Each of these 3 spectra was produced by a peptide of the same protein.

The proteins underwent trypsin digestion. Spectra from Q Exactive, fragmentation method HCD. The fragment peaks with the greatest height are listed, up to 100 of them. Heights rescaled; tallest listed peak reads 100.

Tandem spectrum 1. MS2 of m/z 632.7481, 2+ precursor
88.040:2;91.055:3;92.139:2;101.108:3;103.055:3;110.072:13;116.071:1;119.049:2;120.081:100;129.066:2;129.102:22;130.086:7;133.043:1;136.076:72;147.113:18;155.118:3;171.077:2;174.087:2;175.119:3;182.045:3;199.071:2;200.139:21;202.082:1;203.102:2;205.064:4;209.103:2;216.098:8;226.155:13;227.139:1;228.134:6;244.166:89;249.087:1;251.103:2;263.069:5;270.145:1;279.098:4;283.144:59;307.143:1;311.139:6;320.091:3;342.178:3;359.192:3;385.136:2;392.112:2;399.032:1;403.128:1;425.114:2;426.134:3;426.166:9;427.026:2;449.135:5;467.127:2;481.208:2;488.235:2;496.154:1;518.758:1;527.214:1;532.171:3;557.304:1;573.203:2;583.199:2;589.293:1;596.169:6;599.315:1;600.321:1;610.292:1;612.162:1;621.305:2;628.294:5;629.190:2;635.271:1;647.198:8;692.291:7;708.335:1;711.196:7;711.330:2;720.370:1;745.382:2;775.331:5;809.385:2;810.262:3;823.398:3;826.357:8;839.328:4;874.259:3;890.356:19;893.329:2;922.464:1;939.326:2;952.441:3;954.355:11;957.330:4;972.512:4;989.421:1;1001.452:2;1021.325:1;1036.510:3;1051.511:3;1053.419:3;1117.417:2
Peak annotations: 88.040 Imm-D; 101.108 Imm-K; 120.081 Imm-F; 129.102 y1-H2O; 130.086 y1-NH3; 136.076 Imm-Y; 147.113 y1; 205.064 internal-M[Oxidation]G; 226.155 y2-H2O; 227.139 y2-NH3; 244.166 y2; 251.103 internal-YD-CO; 263.069 internal-DM[Oxidation]; 279.098 internal-YD; 283.144 a2; 311.139 b2; 320.091 internal-DM[Oxidation]G; 359.192 y3; 392.112 internal-M[Oxidation]ED; 426.134 internal-YDM[Oxidation]; 426.166 b3; 449.135 internal-GM[Oxidation]ED; 467.127 internal-DM[Oxidation]GM[Oxidation]; 488.235 y4; 573.203 b4; 628.294 y6-CH4SO; 635.271 y5; 692.291 y6; 775.331 y7-CH4SO; 839.328 y7; 890.356 y8-CH4SO; 954.355 y8; 957.330 b8-CH4SO; 1021.325 b8; 1053.419 y9-CH4SO; 1117.417 y9
Leading candidate: FYDM[Oxidation]GM[Oxidation]EDPK (99%)

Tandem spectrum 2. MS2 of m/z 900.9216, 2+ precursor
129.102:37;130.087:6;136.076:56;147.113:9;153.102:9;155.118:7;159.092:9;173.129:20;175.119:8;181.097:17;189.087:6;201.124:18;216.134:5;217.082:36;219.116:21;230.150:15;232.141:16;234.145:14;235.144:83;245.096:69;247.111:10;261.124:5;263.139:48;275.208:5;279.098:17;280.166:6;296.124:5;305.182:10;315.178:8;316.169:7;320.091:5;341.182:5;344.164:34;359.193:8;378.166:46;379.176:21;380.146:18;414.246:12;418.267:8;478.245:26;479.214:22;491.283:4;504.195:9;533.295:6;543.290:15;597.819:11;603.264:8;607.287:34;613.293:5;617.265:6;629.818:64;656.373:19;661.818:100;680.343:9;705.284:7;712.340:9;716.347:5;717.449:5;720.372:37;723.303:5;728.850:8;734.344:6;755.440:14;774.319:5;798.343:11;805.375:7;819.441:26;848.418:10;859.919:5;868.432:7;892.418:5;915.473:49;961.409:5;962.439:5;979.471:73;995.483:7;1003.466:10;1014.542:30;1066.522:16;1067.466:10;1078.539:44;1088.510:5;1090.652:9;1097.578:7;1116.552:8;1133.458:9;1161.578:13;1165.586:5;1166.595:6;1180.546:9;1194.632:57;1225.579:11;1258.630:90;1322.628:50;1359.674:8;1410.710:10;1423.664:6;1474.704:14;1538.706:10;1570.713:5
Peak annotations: 136.076 Imm-Y; 175.119 y1; 189.087 internal-DT-CO; 217.082 internal-DT; 219.116 internal-M[Oxidation]V-CO; 232.141 y2; 235.144 a2; 245.096 internal-PM[Oxidation]; 247.111 internal-M[Oxidation]V; 263.139 b2; 279.098 internal-YD; 315.178 y3-CH4SO; 344.164 internal-PM[Oxidation]V; 378.166 b3; 379.176 y3; 380.146 internal-YDT; 414.246 y4-CH4SO; 478.245 y4; 479.214 b4; 504.195 internal-PM[Oxidation]VC[Carbamidomethyl]; 543.290 y5-CH4SO; 603.264 internal-PM[Oxidation]VC[Carbamidomethyl]V; 607.287 y5; 613.293 y10(2+); 629.818 y11-CH4SO(2+); 656.373 y6-CH4SO; 661.818 y11(2+); 680.343 y12-CH4SO(2+); 712.340 y12(2+); 716.347 internal-PM[Oxidation]VC[Carbamidomethyl]VL; 720.372 y6; 723.303 b6; 755.440 y7-CH4SO; 819.441 y7; 915.473 y8-CH4SO; 962.439 y8-NH3; 979.471 y8; 1014.542 y9-CH4SO; 1078.539 y9; 1161.578 y10-CH4SO; 1225.579 y10; 1258.630 y11-CH4SO; 1322.628 y11; 1359.674 y12-CH4SO; 1423.664 y12; 1474.704 y13-CH4SO; 1538.706 y13
Leading candidate: VYDTPM[Oxidation]VC[Carbamidomethyl]VLEVM[Oxidation]GR (99%)

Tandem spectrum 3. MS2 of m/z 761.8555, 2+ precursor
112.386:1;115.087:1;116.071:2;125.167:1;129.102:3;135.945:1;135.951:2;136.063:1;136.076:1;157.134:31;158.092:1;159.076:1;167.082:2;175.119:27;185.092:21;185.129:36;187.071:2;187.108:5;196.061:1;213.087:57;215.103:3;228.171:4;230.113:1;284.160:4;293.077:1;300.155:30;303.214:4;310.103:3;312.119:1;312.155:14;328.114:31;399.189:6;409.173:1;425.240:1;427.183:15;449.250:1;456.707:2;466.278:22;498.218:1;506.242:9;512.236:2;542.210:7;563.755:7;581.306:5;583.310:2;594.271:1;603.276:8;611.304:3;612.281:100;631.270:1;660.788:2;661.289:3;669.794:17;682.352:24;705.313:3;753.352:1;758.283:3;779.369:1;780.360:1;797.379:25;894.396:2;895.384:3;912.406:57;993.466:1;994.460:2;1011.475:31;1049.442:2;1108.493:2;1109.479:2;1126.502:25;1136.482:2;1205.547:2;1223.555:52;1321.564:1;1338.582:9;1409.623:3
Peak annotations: 136.076 Imm-Y; 157.134 a2; 158.092 y1-NH3; 159.076 internal-AD-CO; 175.119 y1; 185.092 internal-DP-CO; 185.129 b2; 187.071 internal-AD; 187.108 internal-DV-CO; 213.087 internal-DP; 215.103 internal-DV; 300.155 b3; 303.214 y2; 312.155 internal-PDV; 328.114 internal-DPD; 399.189 y6(2+); 427.183 internal-DPDV; 449.250 y3-NH3; 456.707 y7(2+); 466.278 y3; 506.242 y8(2+); 512.236 b5; 542.210 internal-PDVDD; 563.755 y9(2+); 581.306 y4; 583.310 a6; 603.276 y10-H2O(2+); 611.304 b6; 612.281 y10(2+); 660.788 y11-H2O(2+); 669.794 y11(2+); 682.352 y5; 705.313 y12(2+); 779.369 y6-H2O; 780.360 y6-NH3; 797.379 y6; 894.396 y7-H2O; 895.384 y7-NH3; 912.406 y7; 993.466 y8-H2O; 1011.475 y8; 1108.493 y9-H2O; 1109.479 y9-NH3; 1126.502 y9; 1205.547 y10-H2O; 1223.555 y10; 1321.564 y11-NH3; 1338.582 y11; 1409.623 y12
Leading candidate: LADPDVDDTDYKR (99%)

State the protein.
Pyrophosphate--fructose 6-phosphate 1-phosphotransferase (pfp, L7VQ55, Thermoclostridium stercorarium).

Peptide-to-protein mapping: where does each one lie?
FYDMGMEDPK (55-64), LADPDVDDTDYKR (84-96), VYDTPMVCVLEVMGR (177-191).

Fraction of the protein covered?
Of 416 residues, they cover 38 (9%).